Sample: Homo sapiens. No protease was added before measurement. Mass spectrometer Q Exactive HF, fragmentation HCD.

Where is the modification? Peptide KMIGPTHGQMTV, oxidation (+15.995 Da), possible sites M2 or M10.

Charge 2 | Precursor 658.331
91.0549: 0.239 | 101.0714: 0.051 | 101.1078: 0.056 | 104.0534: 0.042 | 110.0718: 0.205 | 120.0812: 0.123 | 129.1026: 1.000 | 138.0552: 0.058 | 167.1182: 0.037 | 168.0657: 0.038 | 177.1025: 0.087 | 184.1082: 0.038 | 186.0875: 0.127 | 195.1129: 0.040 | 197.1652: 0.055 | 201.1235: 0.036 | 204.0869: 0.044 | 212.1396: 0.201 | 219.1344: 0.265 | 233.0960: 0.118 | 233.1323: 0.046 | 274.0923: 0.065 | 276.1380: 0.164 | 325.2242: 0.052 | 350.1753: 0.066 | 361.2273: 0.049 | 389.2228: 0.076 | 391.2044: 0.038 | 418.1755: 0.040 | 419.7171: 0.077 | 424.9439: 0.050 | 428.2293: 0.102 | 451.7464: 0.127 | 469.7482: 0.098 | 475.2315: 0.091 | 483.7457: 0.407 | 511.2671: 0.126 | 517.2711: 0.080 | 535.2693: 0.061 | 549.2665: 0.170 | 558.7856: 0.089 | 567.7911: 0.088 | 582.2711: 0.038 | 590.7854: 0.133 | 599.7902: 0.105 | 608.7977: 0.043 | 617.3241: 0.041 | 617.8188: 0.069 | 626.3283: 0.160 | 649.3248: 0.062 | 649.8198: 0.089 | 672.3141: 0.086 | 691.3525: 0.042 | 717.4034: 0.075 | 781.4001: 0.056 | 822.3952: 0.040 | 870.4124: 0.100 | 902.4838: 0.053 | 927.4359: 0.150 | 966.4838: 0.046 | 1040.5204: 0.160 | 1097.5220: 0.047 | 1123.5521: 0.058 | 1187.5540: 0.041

The evidence from b2 at 276.1380, b9(2+) at 483.7457 and y10 at 1040.5204 fits M2 and not M10. The answer is M2, corresponding to KM[Oxidation]IGPTHGQMTV.

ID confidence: 99%
What each peak is: Imm-Q at 101.0714 | a1 at 101.1078 | Imm-M at 104.0534 | Imm-H at 110.0718 | int(GQ) at 186.0875 | y2-H2O at 201.1235 | b2-CH4SO at 212.1396 | y2 at 219.1344 | int(MT) at 233.0960 | b2 at 276.1380 | b3-CH4SO at 325.2242 | y3 at 350.1753 | a3 at 361.2273 | b3 at 389.2228 | b7(2+) at 391.2044 | int(GQMT) at 418.1755 | b8(2+) at 419.7171 | b4-H2O at 428.2293 | b9-NH3(2+) at 475.2315 | b9(2+) at 483.7457 | b10(2+) at 549.2665 | b11-H2O(2+) at 590.7854 | b11(2+) at 599.7902 | b6-H2O at 626.3283 | precursor-H2O(2+) at 649.3248 | precursor-NH3(2+) at 649.8198 | y6 at 672.3141 | b7-CH4SO at 717.4034 | b7 at 781.4001 | y8 at 870.4124 | b9-CH4SO at 902.4838 | y9 at 927.4359 | b9 at 966.4838 | y10 at 1040.5204 | b10 at 1097.5220 | y11-CH4SO at 1123.5521 | y11 at 1187.5540